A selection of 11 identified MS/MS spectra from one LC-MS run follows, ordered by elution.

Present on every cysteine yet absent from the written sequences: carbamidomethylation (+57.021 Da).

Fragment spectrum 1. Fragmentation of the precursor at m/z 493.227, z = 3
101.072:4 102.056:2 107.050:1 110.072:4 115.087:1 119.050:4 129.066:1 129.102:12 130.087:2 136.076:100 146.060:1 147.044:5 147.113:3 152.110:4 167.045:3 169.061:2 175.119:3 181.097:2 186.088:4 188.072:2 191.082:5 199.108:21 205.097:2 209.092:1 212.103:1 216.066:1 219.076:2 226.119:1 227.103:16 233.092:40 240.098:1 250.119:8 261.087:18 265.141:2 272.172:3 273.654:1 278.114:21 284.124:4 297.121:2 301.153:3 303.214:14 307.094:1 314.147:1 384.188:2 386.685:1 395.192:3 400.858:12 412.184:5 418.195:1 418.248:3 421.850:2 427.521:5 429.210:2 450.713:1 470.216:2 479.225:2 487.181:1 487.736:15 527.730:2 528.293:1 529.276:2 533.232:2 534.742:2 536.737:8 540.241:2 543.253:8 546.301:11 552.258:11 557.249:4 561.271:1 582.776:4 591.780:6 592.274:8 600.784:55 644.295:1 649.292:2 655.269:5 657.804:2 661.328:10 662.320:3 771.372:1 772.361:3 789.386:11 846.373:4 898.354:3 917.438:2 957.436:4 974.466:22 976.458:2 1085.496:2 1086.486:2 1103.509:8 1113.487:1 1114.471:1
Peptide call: YNPEGQQDQDRK, almost certain
Fragment assignments: 136.076 -> imm. Y | 600.784 -> y10 2+ | 974.466 -> y8 | 199.108 -> internal PE-CO | 278.114 -> b2 | 261.087 -> b2-NH3 | 227.103 -> internal PE | 487.736 -> y8 2+ | 303.214 -> y2 | 129.102 -> y1-H2O | 400.858 -> y10 3+ | 552.258 -> y9 2+ | 546.301 -> y4 | 789.386 -> y6 | 661.328 -> y5 | 543.253 -> y9-H2O 2+ | 592.274 -> y10-NH3 2+ | 250.119 -> a2 | 1103.509 -> y9 | 591.780 -> y10-H2O 2+ | 412.184 -> internal PEGQ | 655.269 -> internal PEGQQD | 284.124 -> internal PEG | 152.110 -> y2 2+ | 101.072 -> imm. Q | 957.436 -> y8-NH3 | 186.088 -> internal GQ | 772.361 -> y6-NH3 | 147.113 -> y1 | 102.056 -> imm. E | 529.276 -> y4-NH3 | 917.438 -> y7 | 479.225 -> y8-NH3 2+ | 1085.496 -> y9-H2O | 265.141 -> y4-NH3 2+ | 657.804 -> y11 2+ | 130.087 -> y1-NH3 | 1086.486 -> y9-NH3 | 540.241 -> internal PEGQQ | 649.292 -> y11-NH3 2+ | 450.713 -> y7-NH3 2+ | 273.654 -> y4 2+ | 771.372 -> y6-H2O | 386.685 -> y6-NH3 2+ | 212.103 -> internal NP | 644.295 -> y5-NH3 | 528.293 -> y4-H2O | 314.147 -> internal GQQ | 209.092 -> internal PE-H2O | 487.181 -> b4-NH3

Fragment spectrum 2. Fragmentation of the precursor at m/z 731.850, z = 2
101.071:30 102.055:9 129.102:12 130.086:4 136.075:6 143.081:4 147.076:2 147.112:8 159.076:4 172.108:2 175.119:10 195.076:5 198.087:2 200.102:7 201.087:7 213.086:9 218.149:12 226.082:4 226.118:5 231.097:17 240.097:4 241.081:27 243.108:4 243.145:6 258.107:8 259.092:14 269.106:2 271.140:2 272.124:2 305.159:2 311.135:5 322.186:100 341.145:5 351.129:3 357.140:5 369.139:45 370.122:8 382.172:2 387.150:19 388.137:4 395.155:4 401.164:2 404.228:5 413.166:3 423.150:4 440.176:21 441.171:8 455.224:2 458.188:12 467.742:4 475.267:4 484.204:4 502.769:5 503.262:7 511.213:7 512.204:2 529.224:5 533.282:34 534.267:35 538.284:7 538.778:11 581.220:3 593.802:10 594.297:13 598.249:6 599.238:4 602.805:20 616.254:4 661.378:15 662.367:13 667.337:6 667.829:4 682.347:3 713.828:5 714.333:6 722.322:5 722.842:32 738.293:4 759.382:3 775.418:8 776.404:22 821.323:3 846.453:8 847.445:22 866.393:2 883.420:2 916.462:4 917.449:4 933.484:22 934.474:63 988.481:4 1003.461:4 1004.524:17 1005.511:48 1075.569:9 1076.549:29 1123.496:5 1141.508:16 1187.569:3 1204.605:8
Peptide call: EEQAASANKPN(deam)FR, almost certain
Fragment assignments: 322.186 -> y2 | 934.474 -> y8 | 1005.511 -> y9 | 369.139 -> b3-H2O | 534.267 -> y4 | 722.842 -> prec-H2O 2+ | 101.071 -> imm. Q | 1076.549 -> y10 | 241.081 -> b2-H2O | 847.445 -> y7 | 776.404 -> y6 | 440.176 -> b4-H2O | 602.805 -> y11 2+ | 387.150 -> b3 | 231.097 -> a2 | 1141.508 -> b11 | 259.092 -> b2 | 594.297 -> y11-NH3 2+ | 662.367 -> y5 | 458.188 -> b4 | 538.778 -> y10 2+ | 593.802 -> y11-H2O 2+ | 175.119 -> y1 | 102.055 -> a1 | 213.086 -> internal PN(deam) | 1204.605 -> y11 | 258.107 -> internal EQ | 370.122 -> b3-NH3 | 200.102 -> internal QA | 511.213 -> b5-H2O | 503.262 -> y9 2+ | 667.337 -> y12 2+ | 598.249 -> b6-H2O | 243.145 -> internal NK | 529.224 -> b5 | 1123.496 -> b11-H2O | 240.097 -> internal EQ-H2O | 988.481 -> y9-NH3 | 917.449 -> y8-NH3 | 467.742 -> y8 2+ | 916.462 -> y8-H2O | 143.081 -> internal AA | 599.238 -> b6-NH3 | 616.254 -> b6 | 159.076 -> internal AS | 759.382 -> y6-NH3 | 1187.569 -> y11-NH3 | 512.204 -> b5-NH3 | 455.224 -> internal NKPN(deam) | 271.140 -> internal QAA | 172.108 -> internal QA-CO | 305.159 -> y2-NH3

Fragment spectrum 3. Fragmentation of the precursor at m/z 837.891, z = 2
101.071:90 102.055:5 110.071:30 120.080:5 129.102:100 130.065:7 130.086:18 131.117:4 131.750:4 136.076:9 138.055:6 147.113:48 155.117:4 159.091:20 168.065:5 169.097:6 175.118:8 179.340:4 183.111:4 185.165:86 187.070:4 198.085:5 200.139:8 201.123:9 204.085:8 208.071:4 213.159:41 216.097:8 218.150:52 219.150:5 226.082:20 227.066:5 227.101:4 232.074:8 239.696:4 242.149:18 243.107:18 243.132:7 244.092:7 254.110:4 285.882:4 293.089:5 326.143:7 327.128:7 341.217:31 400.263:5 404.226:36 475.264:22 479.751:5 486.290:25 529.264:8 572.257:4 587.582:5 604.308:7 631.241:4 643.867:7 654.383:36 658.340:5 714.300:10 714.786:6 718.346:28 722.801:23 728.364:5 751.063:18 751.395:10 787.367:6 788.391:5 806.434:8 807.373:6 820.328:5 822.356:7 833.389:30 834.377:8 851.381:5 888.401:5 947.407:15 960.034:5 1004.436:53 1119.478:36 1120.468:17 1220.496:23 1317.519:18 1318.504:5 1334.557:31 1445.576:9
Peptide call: VLQNTDGNN(deam)NEAWAK, highly likely or VLQNTDGN(deam)NNEAWAK, less likely
Too few site-determining ions to place the modification firmly.
Fragment assignments for the first candidate: 129.102 -> y1-H2O | 101.071 -> imm. Q | 185.165 -> a2 | 1004.436 -> y9 | 218.150 -> y2 | 147.113 -> y1 | 213.159 -> b2 | 1119.478 -> y10 | 404.226 -> y3 | 1334.557 -> y12 | 341.217 -> b3 | 833.389 -> y7 | 718.346 -> y6 | 1220.496 -> y11 | 722.801 -> y13-H2O 2+ | 475.264 -> y4 | 226.082 -> internal NE-H2O | 159.091 -> imm. W | 1317.519 -> y12-NH3 | 242.149 -> internal LQ | 243.107 -> internal QN | 130.086 -> y1-NH3 | 947.407 -> y8 | 1445.576 -> y13-NH3 | 201.123 -> y2-NH3 | 200.139 -> y2-H2O | 216.097 -> internal NT | 244.092 -> internal NE | 604.308 -> y5 | 102.055 -> imm. E | 728.364 -> b7 | 198.085 -> internal NT-H2O

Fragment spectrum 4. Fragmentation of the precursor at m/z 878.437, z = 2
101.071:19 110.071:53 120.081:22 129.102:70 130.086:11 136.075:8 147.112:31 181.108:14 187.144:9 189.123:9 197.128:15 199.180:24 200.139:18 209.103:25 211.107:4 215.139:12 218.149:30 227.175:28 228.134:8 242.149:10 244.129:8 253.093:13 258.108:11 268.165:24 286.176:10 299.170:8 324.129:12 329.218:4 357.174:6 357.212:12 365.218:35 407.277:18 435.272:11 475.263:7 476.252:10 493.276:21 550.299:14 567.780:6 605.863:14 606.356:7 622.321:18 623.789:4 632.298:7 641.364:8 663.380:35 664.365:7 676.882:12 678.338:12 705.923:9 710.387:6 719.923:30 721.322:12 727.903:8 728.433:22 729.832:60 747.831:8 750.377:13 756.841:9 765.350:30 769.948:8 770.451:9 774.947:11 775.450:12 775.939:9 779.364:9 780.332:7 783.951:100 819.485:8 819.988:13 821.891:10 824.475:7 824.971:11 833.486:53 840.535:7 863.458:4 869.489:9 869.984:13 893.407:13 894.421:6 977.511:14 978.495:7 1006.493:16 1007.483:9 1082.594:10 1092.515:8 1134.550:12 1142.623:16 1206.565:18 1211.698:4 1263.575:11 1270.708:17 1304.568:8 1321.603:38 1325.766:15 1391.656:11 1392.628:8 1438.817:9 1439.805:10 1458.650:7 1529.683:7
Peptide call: ILAHDNDNLQEQFAK, almost certain
Fragment assignments: 129.102 -> y1-H2O | 729.832 -> y12 2+ | 110.071 -> imm. H | 1321.603 -> y11 | 365.218 -> y3 | 147.112 -> y1 | 765.350 -> y13 2+ | 218.149 -> y2 | 227.175 -> b2 | 209.103 -> internal AH | 199.180 -> a2 | 120.081 -> imm. F | 493.276 -> y4 | 101.071 -> imm. Q | 200.139 -> y2-H2O | 407.277 -> a4 | 1206.565 -> y10 | 622.321 -> y5 | 1006.493 -> b9 | 977.511 -> y8 | 550.299 -> b5 | 181.108 -> internal AH-CO | 893.407 -> b8 | 253.093 -> internal HD | 750.377 -> y6 | 1134.550 -> b10 | 324.129 -> internal AHD | 721.322 -> y12-NH3 2+ | 435.272 -> b4 | 1391.656 -> b12 | 258.108 -> internal QE | 130.086 -> y1-NH3 | 821.891 -> y14 2+ | 242.149 -> internal LQ | 476.252 -> y4-NH3 | 779.364 -> b7 | 756.841 -> y13-NH3 2+ | 228.134 -> internal NL | 1304.568 -> y11-NH3 | 1092.515 -> y9 | 632.298 -> b11 2+ | 1458.650 -> y12 | 475.263 -> y4-H2O | 978.495 -> a9 | 1529.683 -> y13 | 567.780 -> b10 2+ | 623.789 -> b11-NH3 2+ | 863.458 -> y7

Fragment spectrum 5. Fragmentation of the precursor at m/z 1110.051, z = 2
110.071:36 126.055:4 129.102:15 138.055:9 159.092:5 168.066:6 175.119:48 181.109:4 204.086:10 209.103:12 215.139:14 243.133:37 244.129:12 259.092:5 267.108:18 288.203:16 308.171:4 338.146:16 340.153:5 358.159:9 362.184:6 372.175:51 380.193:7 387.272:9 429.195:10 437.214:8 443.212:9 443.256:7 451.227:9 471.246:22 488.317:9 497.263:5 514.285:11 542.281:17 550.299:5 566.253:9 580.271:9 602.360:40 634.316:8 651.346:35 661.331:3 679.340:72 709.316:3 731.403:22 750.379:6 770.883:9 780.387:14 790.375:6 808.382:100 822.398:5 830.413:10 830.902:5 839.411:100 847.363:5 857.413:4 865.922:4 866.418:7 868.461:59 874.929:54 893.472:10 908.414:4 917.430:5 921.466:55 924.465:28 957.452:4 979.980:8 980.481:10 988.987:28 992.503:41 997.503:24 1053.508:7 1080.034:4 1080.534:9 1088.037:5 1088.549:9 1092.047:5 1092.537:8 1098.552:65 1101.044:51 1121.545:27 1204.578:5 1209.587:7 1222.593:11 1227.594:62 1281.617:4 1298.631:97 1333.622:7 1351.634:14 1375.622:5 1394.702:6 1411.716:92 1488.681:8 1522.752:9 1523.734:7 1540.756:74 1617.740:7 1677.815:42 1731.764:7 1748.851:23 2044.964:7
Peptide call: LEEVAHELAETEHENTVLR, almost certain
Fragment assignments: 808.382 -> b7 | 839.411 -> y14 2+ | 1298.631 -> y11 | 1411.716 -> y12 | 1540.756 -> y13 | 679.340 -> b6 | 1098.552 -> y9 | 1227.594 -> y10 | 868.461 -> y7 | 921.466 -> b8 | 874.929 -> y15 2+ | 1101.044 -> prec-H2O 2+ | 372.175 -> b3 | 175.119 -> y1 | 1677.815 -> y14 | 992.503 -> b9 | 602.360 -> y5 | 243.133 -> b2 | 110.071 -> imm. H | 651.346 -> a6 | 988.987 -> y17 2+ | 924.465 -> y16 2+ | 1121.545 -> b10 | 997.503 -> y8 | 1748.851 -> y15 | 731.403 -> y6 | 471.246 -> b4 | 267.108 -> internal HE | 542.281 -> b5 | 338.146 -> internal AHE | 288.203 -> y2 | 780.387 -> a7 | 215.139 -> a2 | 1351.634 -> b12 | 209.103 -> internal AH | 1222.593 -> b11 | 514.285 -> a5 | 980.481 -> y8-NH3 | 893.472 -> a8 | 429.195 -> internal EEVA | 830.413 -> y14-H2O 2+ | 358.159 -> internal EEV | 770.883 -> y13 2+ | 1522.752 -> y13-H2O | 451.227 -> internal AHEL | 488.317 -> y4 | 387.272 -> y3 | 443.212 -> internal ELAE | 1080.534 -> y9-H2O | 437.214 -> internal EVAH | 979.980 -> y17-H2O 2+ | 1488.681 -> b13 | 1617.740 -> b14 | 380.193 -> internal HEL | 1333.622 -> b12-H2O | 1209.587 -> y10-H2O | 1053.508 -> y18 2+ | 1523.734 -> y13-NH3 | 1731.764 -> b15 | 2044.964 -> b18 | 866.418 -> y15-NH3 2+ | 362.184 -> internal HEL-H2O | 790.375 -> b7-H2O | 1204.578 -> b11-H2O | 830.902 -> y14-NH3 2+ | 340.153 -> internal EEV-H2O | 259.092 -> internal EE | 865.922 -> y15-H2O 2+ | 957.452 -> b17-H2O 2+ | 308.171 -> internal VAH | 181.109 -> internal AH-CO | 661.331 -> b6-H2O

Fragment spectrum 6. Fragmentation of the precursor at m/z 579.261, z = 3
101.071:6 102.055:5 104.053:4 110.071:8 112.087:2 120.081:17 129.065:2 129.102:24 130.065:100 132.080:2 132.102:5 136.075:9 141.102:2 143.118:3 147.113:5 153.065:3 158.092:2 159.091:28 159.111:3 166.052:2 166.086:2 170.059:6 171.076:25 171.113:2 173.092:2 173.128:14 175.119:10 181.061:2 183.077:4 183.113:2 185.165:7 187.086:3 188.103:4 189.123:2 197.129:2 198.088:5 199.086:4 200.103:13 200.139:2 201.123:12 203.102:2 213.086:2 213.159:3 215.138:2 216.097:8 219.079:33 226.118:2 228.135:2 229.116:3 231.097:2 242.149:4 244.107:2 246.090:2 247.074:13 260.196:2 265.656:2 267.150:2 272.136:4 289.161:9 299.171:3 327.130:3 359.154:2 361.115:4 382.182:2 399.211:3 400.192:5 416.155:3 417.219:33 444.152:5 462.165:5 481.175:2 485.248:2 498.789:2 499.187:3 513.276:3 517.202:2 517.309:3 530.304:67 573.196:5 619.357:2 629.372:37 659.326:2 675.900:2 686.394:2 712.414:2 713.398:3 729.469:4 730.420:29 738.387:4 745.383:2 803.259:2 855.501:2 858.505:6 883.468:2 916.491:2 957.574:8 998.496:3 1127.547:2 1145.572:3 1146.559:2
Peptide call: DMNTEN(deam)GGWTVIQNR, almost certain
Fragment assignments: 530.304 -> y4 | 629.372 -> y5 | 417.219 -> y3 | 219.079 -> a2 | 730.420 -> y6 | 159.091 -> imm. W | 173.128 -> internal TV-CO | 247.074 -> b2 | 201.123 -> internal TV | 175.119 -> y1 | 289.161 -> y2 | 216.097 -> internal NT | 185.165 -> internal VI-CO | 101.071 -> imm. Q | 198.088 -> internal NT-H2O | 102.055 -> imm. E | 400.192 -> y3-NH3 | 444.152 -> b4-H2O | 462.165 -> b4 | 573.196 -> b5-H2O | 272.136 -> y2-NH3 | 361.115 -> b3 | 104.053 -> imm. M | 188.103 -> internal NT-CO | 242.149 -> internal IQ | 713.398 -> y6-NH3 | 213.159 -> internal VI | 513.276 -> y4-NH3 | 416.155 -> internal N(deam)GGW | 1145.572 -> y10 | 399.211 -> y3-H2O | 203.102 -> internal TE-CO | 1127.547 -> y10-H2O | 246.090 -> internal MN | 244.107 -> internal GW | 231.097 -> internal TE | 183.113 -> internal TV-H2O | 213.086 -> internal TE-H2O | 916.491 -> y7 | 712.414 -> y6-H2O | 158.092 -> y1-NH3 | 265.656 -> y4 2+ | 112.087 -> imm. R-NH3

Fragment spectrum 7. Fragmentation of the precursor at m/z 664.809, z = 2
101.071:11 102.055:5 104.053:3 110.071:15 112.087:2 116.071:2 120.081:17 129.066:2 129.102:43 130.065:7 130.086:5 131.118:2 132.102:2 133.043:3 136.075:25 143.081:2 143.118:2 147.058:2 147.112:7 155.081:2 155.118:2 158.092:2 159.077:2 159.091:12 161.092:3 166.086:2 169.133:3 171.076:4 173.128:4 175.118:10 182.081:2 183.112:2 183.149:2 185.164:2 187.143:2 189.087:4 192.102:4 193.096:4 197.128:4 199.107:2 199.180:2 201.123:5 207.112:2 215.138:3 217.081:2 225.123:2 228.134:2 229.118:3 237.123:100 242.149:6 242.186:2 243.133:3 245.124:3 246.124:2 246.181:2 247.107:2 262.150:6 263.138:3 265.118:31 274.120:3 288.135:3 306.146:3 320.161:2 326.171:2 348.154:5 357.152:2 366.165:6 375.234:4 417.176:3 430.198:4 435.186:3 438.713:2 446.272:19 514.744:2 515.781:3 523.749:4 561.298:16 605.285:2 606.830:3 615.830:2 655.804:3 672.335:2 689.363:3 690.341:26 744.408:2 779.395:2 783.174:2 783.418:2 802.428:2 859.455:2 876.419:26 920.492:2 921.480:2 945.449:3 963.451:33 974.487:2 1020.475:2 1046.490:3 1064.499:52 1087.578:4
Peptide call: TYTSWEDALSR, almost certain
Fragment assignments: 237.123 -> a2 | 1064.499 -> y9 | 963.451 -> y8 | 265.118 -> b2 | 876.419 -> y7 | 690.341 -> y6 | 136.075 -> imm. Y | 446.272 -> y4 | 561.298 -> y5 | 159.091 -> imm. W | 175.118 -> y1 | 366.165 -> b3 | 262.150 -> y2 | 102.055 -> imm. E | 201.123 -> internal LS | 348.154 -> b3-H2O | 523.749 -> y9-H2O 2+ | 375.234 -> y3 | 171.076 -> internal TS-H2O | 430.198 -> y7-NH3 2+ | 189.087 -> internal TS | 173.128 -> internal LS-CO | 1046.490 -> y9-H2O | 435.186 -> b4-H2O | 655.804 -> prec-H2O 2+ | 274.120 -> internal SW | 161.092 -> internal TS-CO | 245.124 -> y2-NH3 | 945.449 -> y8-H2O | 672.335 -> y6-H2O | 183.112 -> internal LS-H2O | 438.713 -> y7 2+ | 246.124 -> internal SW-CO | 247.107 -> b2-H2O | 605.285 -> y10-H2O 2+ | 158.092 -> y1-NH3 | 112.087 -> imm. R-NH3

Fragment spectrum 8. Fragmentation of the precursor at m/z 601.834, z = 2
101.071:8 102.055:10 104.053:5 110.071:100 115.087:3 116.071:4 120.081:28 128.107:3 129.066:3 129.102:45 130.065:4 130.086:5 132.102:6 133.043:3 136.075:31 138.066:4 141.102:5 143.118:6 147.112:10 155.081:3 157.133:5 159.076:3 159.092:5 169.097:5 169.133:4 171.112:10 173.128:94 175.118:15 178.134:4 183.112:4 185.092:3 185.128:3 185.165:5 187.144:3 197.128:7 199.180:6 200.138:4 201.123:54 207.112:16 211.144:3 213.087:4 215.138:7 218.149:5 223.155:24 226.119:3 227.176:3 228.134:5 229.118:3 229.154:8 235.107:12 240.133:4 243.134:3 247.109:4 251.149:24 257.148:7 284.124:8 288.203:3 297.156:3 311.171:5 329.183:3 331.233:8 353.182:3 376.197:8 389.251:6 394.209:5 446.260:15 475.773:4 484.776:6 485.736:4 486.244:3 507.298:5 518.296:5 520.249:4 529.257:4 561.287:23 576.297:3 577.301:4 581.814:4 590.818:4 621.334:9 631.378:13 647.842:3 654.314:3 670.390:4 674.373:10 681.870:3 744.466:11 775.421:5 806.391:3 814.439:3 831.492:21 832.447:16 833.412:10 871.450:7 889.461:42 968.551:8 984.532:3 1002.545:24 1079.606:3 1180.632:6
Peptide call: SILGGTLN(deam)DLAK, almost certain
Fragment assignments: 173.128 -> a2 | 201.123 -> b2 | 129.102 -> y1-H2O | 889.461 -> y9 | 1002.545 -> y10 | 561.287 -> y5 | 832.447 -> y8 | 446.260 -> y4 | 147.112 -> y1 | 674.373 -> y6 | 331.233 -> y3 | 871.450 -> y9-H2O | 228.134 -> internal LGG | 775.421 -> y7 | 130.086 -> y1-NH3 | 218.149 -> y2 | 183.112 -> b2-H2O | 200.138 -> y2-H2O | 984.532 -> y10-H2O | 329.183 -> internal LGGT

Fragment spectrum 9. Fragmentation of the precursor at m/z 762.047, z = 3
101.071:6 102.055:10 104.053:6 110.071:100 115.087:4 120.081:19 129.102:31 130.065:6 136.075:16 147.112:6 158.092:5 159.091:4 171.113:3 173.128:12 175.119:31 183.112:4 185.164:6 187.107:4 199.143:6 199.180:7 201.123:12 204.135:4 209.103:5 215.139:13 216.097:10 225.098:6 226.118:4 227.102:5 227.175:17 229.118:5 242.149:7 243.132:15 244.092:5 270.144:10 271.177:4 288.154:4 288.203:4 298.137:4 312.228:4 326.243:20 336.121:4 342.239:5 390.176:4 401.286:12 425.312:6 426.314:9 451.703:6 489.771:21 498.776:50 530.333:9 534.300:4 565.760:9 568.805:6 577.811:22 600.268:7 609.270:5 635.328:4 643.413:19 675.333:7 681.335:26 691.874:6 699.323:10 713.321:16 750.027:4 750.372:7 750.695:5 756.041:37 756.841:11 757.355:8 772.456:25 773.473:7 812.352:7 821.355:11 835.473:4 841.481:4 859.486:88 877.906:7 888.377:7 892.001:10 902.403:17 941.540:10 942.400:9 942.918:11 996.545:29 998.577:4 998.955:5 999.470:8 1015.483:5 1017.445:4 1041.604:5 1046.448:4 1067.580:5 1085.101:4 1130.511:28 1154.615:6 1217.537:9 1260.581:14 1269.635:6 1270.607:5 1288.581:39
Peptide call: IEMRENELDSAHSEIELLR, almost certain
Fragment assignments: 110.071 -> imm. H | 859.486 -> y7 | 498.776 -> y8 2+ | 1288.581 -> b11 | 756.041 -> prec-H2O 3+ | 175.119 -> y1 | 996.545 -> y8 | 1130.511 -> b9 | 681.335 -> y17 3+ | 772.456 -> y6 | 577.811 -> y10 2+ | 489.771 -> y8-H2O 2+ | 643.413 -> y5 | 227.175 -> internal LL | 902.403 -> b7 | 713.321 -> b12 2+ | 243.132 -> b2 | 1260.581 -> a11 | 215.139 -> a2 | 401.286 -> y3 | 201.123 -> internal LD-CO | 756.841 -> b13 2+ | 821.355 -> b14 2+ | 102.055 -> imm. E | 216.097 -> internal EN-CO | 565.760 -> b9 2+ | 530.333 -> y4 | 1217.537 -> b10 | 877.906 -> b15 2+ | 812.352 -> b14-H2O 2+ | 600.268 -> b10-H2O 2+ | 199.180 -> internal LL-CO | 104.053 -> imm. M | 451.703 -> b7 2+ | 225.098 -> internal HS | 1269.635 -> y11 | 568.805 -> y10-H2O 2+ | 691.874 -> y12 2+ | 1154.615 -> y10 | 609.270 -> b10 2+ | 998.955 -> b17 2+ | 229.118 -> internal LD | 244.092 -> internal EN | 1067.580 -> y9 | 1015.483 -> b8 | 209.103 -> internal AH | 158.092 -> y1-NH3 | 534.300 -> y9 2+ | 635.328 -> y11 2+ | 841.481 -> y7-H2O | 271.177 -> y2-NH3 | 288.203 -> y2

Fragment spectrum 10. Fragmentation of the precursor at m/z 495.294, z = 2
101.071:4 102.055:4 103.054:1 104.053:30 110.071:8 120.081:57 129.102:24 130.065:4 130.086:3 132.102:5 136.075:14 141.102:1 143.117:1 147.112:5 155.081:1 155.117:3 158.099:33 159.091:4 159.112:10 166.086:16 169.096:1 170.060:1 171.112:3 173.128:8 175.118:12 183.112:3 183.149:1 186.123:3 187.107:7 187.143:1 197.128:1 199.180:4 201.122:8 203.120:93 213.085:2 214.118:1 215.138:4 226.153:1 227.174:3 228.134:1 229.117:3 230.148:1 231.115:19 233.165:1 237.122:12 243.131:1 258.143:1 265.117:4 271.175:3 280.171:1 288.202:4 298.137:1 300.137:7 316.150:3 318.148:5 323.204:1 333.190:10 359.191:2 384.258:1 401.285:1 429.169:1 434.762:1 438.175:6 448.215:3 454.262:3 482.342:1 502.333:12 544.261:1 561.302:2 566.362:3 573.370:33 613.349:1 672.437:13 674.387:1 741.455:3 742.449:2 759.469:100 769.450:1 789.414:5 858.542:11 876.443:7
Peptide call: MVSVATLLR, almost certain
Fragment assignments: 759.469 -> y7 | 203.120 -> a2 | 573.370 -> y5 | 104.053 -> imm. M | 231.115 -> b2 | 672.437 -> y6 | 175.118 -> y1 | 502.333 -> y4 | 858.542 -> y8 | 159.112 -> internal VS-CO | 187.107 -> internal VS | 300.137 -> b3-H2O | 318.148 -> b3 | 199.180 -> internal LL-CO | 215.138 -> internal TL | 288.202 -> y2 | 741.455 -> y7-H2O | 171.112 -> internal VA | 271.175 -> y2-NH3 | 227.174 -> internal LL | 742.449 -> y7-NH3 | 359.191 -> internal SVAT | 143.117 -> internal VA-CO | 197.128 -> internal TL-H2O | 258.143 -> internal SVA | 169.096 -> internal VS-H2O | 187.143 -> internal TL-CO | 384.258 -> y3-NH3 | 401.285 -> y3

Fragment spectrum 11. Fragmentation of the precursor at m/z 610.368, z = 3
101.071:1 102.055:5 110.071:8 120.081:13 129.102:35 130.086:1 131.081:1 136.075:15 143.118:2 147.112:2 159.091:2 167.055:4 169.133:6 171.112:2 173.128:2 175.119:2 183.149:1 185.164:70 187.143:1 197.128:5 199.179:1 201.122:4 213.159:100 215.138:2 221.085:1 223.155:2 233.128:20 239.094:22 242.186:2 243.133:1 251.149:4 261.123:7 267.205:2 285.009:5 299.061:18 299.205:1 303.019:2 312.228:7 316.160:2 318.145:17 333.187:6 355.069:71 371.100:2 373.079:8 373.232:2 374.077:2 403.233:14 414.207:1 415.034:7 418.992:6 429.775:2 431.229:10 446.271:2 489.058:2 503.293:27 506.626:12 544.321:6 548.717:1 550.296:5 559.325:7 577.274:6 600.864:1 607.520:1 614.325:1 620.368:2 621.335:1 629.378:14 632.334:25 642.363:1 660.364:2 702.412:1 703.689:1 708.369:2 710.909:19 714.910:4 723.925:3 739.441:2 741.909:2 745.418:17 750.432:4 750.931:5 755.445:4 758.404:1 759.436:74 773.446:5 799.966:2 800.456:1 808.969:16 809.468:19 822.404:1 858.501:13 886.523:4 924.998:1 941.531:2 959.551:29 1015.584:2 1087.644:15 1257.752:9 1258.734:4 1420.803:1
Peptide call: LVVPYGLKTLLEGISRA, almost certain
Fragment assignments: 213.159 -> b2 | 759.436 -> y14 2+ | 185.164 -> a2 | 959.551 -> y9 | 503.293 -> y5 | 632.334 -> y6 | 233.128 -> internal PY-CO | 710.909 -> y13 2+ | 809.468 -> y15 2+ isotope | 745.418 -> y7 | 318.145 -> internal PYG | 808.969 -> y15 2+ | 136.075 -> imm. Y | 1087.644 -> y10 | 858.501 -> y8 | 506.626 -> y14 3+ | 431.229 -> internal PYGL | 1257.752 -> y12 | 559.325 -> internal PYGLK | 261.123 -> internal PY | 312.228 -> b3 | 169.133 -> internal VP-CO | 333.187 -> y3 | 544.321 -> y10 2+ | 750.931 -> y14-H2O 2+ isotope | 197.128 -> internal VP | 102.055 -> imm. E | 201.122 -> internal IS | 750.432 -> y14-H2O 2+ | 215.138 -> internal TL | 941.531 -> y9-H2O | 143.118 -> internal GL-CO | 446.271 -> y4 | 799.966 -> y15-H2O 2+ | 242.186 -> internal LK | 173.128 -> internal IS-CO | 316.160 -> y3-NH3 | 171.112 -> internal GL | 620.368 -> y12-H2O 2+ | 187.143 -> internal TL-CO | 614.325 -> y6-H2O | 1420.803 -> y13 | 600.864 -> y11 2+ | 800.456 -> y15-NH3 2+ | 243.133 -> internal LE | 299.205 -> internal GLK

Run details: Source organism: Homo sapiens. Experimental condition: material: ejaculated spermatozoa. Precursor fragmentation: HCD.